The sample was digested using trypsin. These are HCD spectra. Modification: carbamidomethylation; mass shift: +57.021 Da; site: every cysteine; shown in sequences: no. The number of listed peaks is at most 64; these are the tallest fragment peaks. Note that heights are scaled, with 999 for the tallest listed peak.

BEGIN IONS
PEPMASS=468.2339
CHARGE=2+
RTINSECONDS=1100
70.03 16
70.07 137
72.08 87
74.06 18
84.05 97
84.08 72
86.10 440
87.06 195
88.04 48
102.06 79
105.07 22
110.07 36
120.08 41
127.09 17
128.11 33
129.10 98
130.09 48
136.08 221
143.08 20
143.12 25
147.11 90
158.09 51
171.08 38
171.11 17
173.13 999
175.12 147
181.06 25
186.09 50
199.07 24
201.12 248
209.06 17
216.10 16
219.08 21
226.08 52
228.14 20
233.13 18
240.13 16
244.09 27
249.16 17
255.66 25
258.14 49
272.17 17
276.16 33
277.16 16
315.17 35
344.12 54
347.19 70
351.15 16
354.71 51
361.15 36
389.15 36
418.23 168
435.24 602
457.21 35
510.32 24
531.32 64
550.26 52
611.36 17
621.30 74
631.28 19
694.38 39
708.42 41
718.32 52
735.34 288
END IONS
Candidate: SLNADPYR
Confidence in the match: 0.99
Also possible: none in contention
Precursor mass error: +2.6 ppm
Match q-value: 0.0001
Ion assignments: 173.13 a2 | 435.24 y3 | 86.10 immonium L/I | 735.34 y6 | 201.12 b2 | 136.08 immonium Y | 87.06 immonium N | 175.12 y1 | 70.07 immonium P | 621.30 y5 | 550.26 y4 | 718.32 y6-NH3 | 158.09 y1-NH3 | 186.09 NA internal | 88.04 immonium D | 315.17 b3 | 228.14 LN internal